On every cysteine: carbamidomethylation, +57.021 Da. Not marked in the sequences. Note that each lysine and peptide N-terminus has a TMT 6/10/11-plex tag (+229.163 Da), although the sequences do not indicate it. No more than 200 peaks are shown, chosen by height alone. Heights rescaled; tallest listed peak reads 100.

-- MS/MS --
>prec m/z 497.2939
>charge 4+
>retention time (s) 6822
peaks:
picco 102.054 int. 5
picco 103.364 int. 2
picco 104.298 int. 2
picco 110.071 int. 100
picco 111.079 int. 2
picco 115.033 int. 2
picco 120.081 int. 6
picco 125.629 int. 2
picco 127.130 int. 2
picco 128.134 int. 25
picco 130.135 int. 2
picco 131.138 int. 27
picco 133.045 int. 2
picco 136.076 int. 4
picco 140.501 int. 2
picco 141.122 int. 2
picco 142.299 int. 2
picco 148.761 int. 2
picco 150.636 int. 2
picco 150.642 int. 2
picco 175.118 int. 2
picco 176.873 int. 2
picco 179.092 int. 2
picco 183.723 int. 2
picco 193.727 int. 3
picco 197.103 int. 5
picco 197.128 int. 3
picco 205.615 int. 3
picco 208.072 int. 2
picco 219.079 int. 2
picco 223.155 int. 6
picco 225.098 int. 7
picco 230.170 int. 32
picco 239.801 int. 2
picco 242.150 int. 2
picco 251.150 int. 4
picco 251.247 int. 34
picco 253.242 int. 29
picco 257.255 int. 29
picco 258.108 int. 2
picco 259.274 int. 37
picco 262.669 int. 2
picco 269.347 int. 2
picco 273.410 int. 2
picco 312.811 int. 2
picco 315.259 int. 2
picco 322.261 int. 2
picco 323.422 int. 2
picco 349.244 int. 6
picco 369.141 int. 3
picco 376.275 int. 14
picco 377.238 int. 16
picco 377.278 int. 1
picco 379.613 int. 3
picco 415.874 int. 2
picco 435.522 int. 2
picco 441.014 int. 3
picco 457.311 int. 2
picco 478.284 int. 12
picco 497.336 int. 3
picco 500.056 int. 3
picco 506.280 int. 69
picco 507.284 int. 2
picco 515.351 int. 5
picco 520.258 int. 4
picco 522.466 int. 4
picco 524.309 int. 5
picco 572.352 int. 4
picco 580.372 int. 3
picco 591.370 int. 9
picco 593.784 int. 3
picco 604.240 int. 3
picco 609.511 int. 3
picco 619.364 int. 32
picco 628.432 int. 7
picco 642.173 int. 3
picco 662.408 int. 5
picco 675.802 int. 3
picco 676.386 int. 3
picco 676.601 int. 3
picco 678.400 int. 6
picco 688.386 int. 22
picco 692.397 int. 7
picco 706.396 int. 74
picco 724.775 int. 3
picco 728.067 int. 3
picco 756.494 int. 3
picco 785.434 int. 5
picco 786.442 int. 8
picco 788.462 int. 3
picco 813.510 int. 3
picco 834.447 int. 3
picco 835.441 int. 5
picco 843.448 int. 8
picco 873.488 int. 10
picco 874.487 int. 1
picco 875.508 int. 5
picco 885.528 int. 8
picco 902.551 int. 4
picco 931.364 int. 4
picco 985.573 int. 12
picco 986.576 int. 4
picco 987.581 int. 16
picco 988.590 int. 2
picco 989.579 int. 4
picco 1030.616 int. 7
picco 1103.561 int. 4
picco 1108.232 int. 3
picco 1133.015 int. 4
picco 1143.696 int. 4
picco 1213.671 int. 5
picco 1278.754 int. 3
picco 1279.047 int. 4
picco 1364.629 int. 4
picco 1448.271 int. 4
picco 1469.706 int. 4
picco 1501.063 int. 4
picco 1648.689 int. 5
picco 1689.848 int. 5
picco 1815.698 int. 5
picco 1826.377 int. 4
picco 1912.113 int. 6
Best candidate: FEISHLQEQLRK
Estimated confidence: high, 99%
Next best: none in contention
Bonds covered: 8 of 11 | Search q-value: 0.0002 | Measured neutral mass: 1985.146 Da | Order taken from the database: E8-R11
Peak labels: 376.275 (y1+) | 902.551 (y5+) | 1030.616 (y6+) | 1143.696 (y7+) | 572.352 (y7++) | 377.238 (b1+) | 506.280 (b2+) | 619.364 (b3+) | 706.396 (b4+) | 843.448 (b5+) | 515.351 (y2-NH3+) | 628.432 (y3-NH3+) | 756.494 (y4-NH3+) | 885.528 (y5-NH3+) | 688.386 (b4-H2O+) | 349.244 (a1+) | 478.284 (a2+) | 591.370 (a3+) | 678.400 (a4+) | 197.103 (int(SH-CO)) | 223.155 (int(HL-CO)) | 225.098 (int(SH)) | 242.150 (int(LQ)) | 251.150 (int(HL)) | 258.108 (int(QE)) | 102.054 (Imm-E) | 110.071 (Imm-H) | 120.081 (Imm-F) | 230.170 (whole tag) | 127.130 (reporter) | 128.134 (reporter) | 130.135 (reporter) | 131.138 (reporter) | 377.278 (y1+ 13C) | 507.284 (b2+ 13C)

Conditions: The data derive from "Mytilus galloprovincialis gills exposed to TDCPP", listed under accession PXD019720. Organism of origin: Mytilus galloprovincialis. Experimental condition: run type: fraction series; material: gills; mixed conditions: control, solvent control (acetone) and TDCPP 10 µg/L at 7 and 28 days; extract: high pH reversed-phase peptide fraction; fraction: fraction 7. Proteins were cut into peptides with trypsin. The mass spectrometer was LTQ Orbitrap Elite.